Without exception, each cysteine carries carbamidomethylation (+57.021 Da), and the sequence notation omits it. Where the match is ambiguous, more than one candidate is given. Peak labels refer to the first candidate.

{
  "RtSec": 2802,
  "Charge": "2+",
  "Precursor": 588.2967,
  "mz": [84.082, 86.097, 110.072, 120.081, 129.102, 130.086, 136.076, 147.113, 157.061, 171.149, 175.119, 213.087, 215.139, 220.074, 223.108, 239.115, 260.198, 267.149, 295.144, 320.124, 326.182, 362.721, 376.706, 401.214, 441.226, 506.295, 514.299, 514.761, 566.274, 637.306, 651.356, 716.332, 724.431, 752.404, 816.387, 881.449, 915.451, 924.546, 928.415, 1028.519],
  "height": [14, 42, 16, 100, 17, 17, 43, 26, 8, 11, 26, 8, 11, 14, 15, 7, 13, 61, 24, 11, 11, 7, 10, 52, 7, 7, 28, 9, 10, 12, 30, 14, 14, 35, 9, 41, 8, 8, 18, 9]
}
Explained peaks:
120.081  immonium F
267.149  a2
401.214  y3
86.097  immonium L/I
881.449  y7
752.404  y6
651.356  y5
514.299  y4
175.119  y1
295.144  b2
110.072  immonium H
326.182  y5 2+
376.706  y6 2+
1028.519  y8
514.761  y8 2+
239.115  int. TH
441.226  y7 2+
Putative peptide: FFETHLPER
Certainty: 0.99
Lower-ranked matches: none
Modifications: none | Chemical formula: C55H78N14O15 | Precursor error: +1.5 ppm | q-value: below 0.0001 | Source protein: Heme oxygenase (Ho, Q9VGJ9) | Location: 73-81 | Species: Drosophila melanogaster | Order not fixed by the main ion series: P7-E8
Apparently also in the isolation window: YSSLHDIVIK, 2+, precursor 587.83. Ions: y1 147.113, y2 260.198, y6 724.431, b7 816.387, b8 915.451, y8 924.546

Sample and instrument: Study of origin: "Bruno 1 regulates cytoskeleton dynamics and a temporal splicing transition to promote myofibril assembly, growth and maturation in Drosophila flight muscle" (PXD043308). The specimen is from Drosophila melanogaster. Conditions of this sample: material: flight muscle. Protein cleavage by trypsin. Measured on Q Exactive HF (HCD).